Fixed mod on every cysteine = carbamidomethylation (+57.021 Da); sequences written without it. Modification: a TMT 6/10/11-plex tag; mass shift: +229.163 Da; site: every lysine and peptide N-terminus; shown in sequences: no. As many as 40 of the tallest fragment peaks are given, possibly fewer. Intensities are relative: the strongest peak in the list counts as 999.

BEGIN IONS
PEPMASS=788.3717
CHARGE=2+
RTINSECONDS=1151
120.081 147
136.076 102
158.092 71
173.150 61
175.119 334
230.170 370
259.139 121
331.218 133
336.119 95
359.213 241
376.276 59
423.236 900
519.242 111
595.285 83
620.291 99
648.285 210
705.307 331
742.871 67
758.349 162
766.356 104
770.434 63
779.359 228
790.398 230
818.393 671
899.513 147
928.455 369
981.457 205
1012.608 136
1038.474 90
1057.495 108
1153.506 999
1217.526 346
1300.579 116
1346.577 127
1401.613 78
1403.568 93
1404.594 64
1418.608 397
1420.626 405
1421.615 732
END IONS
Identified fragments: 175.119 [y1] | 423.236 [y3] | 595.285 [y5] | 758.349 [y6] | 928.455 [y8] | 1057.495 [y9] | 1217.526 [y10] | 359.213 [b1] | 519.242 [b2] | 648.285 [b3] | 705.307 [b4] | 818.393 [b5] | 981.457 [b6] | 1038.474 [b7] | 1153.506 [b8] | 1300.579 [b9] | 1401.613 [b10] | 158.092 [y1-NH3] | 259.139 [y2-NH3] | 331.218 [a1] | 620.291 [a3] | 790.398 [a5] | 779.359 [p-H2O 2+] | 336.119 [internal YGD] | 120.081 [immonium F] | 136.076 [immonium Y] | 230.170 [whole tag]
Assignment: ECEGIYGDFTR - confident
PTMs: only the fixed ones; Formula: C65[13C]4H103N16[15N]O23S; Protein match: Glucose-6-phosphate isomerase (CHLRE_03g175400v5, A8IE23); Protein positions: 112-122

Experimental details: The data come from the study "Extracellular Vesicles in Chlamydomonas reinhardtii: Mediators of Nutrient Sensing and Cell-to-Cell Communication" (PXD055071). The sample derives from Chlamydomonas reinhardtii. Experimental condition: material: extracellular vesicles from culture medium. Digestion was done with trypsin. Which instrument and fragmentation? Orbitrap Fusion and HCD.